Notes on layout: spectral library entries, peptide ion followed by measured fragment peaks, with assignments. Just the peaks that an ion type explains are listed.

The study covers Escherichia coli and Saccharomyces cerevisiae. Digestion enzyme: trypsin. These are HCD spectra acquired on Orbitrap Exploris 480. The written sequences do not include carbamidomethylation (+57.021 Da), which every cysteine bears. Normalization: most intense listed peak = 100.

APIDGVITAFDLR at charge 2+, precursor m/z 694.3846
120.081	100	imm(F)
141.102	43	a2
169.097	62	b2
175.119	22	y1
282.182	10	b3
288.203	63	y2
326.171	17	PID internal
397.206	11	b4
621.329	11	y5
722.386	29	y6
835.471	55	y7
934.530	10	y8
991.542	48	y9
1106.586	63	y10
1219.658	19	y11
Chance of being right: 99%

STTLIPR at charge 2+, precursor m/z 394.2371
161.092	47	a2
175.120	38	y1
189.087	24	b2
255.145	38	y2-NH3
272.125	27	b3-H2O
272.171	50	y2
385.256	45	y3
498.342	40	y4
599.387	100	y5
Chance of being right: 99%

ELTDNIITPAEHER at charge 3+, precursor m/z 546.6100
141.102	5	PA-CO internal
169.097	5	PA internal
175.118	20	y1
200.139	15	NI-CO internal
215.139	64	a2
217.082	11	TD internal
225.124	8	b2-H2O
228.135	8	NI internal
230.077	20	DN internal
243.134	10	b2
326.171	10	b3-H2O
331.125	26	TDN internal
343.161	9	DNI internal
369.680	69	y6++
399.187	7	TPAE internal
420.204	25	y7++
441.222	17	y3
444.210	12	LTDN internal
555.244	9	b5-H2O
570.265	9	y4
641.303	17	y5
658.343	4	a6
668.325	9	b6-H2O
686.337	7	b6
721.324	5	y6-NH3
738.353	100	y6
839.401	58	y7
952.482	38	y8
Chance of being right: 99%

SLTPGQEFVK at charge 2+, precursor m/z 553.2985
120.081	6	imm(F)
127.087	1	PG-CO internal
129.102	8	y1-H2O
130.086	7	y1-NH3
147.113	13	y1
155.081	4	PG internal
171.114	5	TP-CO internal
173.128	100	a2
181.097	4	TP-H2O internal
186.087	2	GQ internal
199.108	3	TP internal
201.123	69	b2
215.139	3	LT internal
229.156	2	y2-NH3
230.113	5	QE-CO internal
246.181	4	y2
258.110	2	QE internal
274.176	2	a3
283.140	9	PGQ internal
302.171	13	b3
315.129	2	GQE internal
384.190	2	TPGQ internal
393.250	7	y3
402.716	56	y7++
412.183	10	PGQE internal
444.234	9	y8-H2O++
453.242	8	y8++
500.781	2	y9-H2O++
522.293	6	y4
544.291	2	precursor-H2O++
559.252	14	PGQEF internal
633.321	3	y5-NH3
650.349	3	y5
658.319	9	PGQEFV internal
707.373	26	y6
786.418	2	y7-H2O
804.425	80	y7
887.468	2	y8-H2O
905.471	18	y8
Chance of being right: 99%

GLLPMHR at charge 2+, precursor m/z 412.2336
143.117	34	a2
171.113	21	b2
175.119	34	y1
270.639	44	y4++
312.179	7	y2
443.219	9	y3
523.247	7	y4-NH3
540.272	100	y4
653.355	12	y5
Chance of being right: 99%